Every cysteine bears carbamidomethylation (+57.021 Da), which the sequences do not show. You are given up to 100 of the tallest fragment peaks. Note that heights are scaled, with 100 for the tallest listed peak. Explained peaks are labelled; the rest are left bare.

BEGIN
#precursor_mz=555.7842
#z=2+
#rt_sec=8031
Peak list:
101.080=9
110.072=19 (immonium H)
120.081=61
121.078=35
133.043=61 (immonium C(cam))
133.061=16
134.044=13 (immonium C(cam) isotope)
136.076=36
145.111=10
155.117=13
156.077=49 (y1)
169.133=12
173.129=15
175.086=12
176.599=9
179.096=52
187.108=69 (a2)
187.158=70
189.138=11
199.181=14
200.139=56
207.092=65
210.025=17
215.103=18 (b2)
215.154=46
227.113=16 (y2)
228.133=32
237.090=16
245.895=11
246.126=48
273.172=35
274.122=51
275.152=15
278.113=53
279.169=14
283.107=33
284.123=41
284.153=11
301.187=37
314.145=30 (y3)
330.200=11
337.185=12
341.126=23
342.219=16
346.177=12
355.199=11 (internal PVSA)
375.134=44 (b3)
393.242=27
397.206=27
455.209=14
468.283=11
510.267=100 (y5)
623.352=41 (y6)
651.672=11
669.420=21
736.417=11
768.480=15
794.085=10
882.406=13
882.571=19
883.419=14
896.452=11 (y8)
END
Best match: DVCIIPVSAH (confidence 99%)
Modified residues: only the fixed ones
Theoretical neutral mass: 1109.5539 Da
Cleavages seen: 7 of 9
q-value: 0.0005
Specificity: one end was not made by the enzyme
Order not fixed by the main ion series: D1-V2, P6-V7

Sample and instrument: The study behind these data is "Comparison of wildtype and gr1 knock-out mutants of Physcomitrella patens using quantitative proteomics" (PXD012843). Sample: Physcomitrium patens. The study asks how loss of the plastid/mitochondrial glutathione reductase GR1 affects the moss proteome and redox balance. Wild-type background (redox sensor line) and gr1 knockout protonema were metabolically labelled with 15N and mixed, under low light or after 1 h of high light, with one label swap per light condition. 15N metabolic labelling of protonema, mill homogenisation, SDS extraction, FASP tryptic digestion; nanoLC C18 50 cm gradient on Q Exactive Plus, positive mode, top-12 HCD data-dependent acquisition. Sample details: material: protonema; treatment: high light; time: 1 h; mixed genotypes: wild type background (plastid roGFP2 sensor line) and gr1 knockout. Protease for the digest: trypsin. Fragmentation was done with HCD.